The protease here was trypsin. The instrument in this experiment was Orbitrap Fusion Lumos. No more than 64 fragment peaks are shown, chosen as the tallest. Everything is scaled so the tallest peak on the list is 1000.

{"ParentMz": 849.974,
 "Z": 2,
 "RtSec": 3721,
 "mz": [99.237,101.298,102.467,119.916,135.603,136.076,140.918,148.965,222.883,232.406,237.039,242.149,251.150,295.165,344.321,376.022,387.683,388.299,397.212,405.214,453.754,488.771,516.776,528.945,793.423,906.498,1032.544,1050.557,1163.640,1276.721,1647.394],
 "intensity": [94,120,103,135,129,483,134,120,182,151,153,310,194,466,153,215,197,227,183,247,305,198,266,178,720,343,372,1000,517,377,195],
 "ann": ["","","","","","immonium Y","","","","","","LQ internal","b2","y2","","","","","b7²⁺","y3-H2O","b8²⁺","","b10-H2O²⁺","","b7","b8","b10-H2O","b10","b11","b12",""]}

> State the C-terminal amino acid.
Leucine or isoleucine [L/I].

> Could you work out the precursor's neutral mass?
1697.933 Da, from (m/z − 1.00728) × 2.

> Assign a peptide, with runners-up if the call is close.
HLVTVNEISGILQYL
Confidence: secure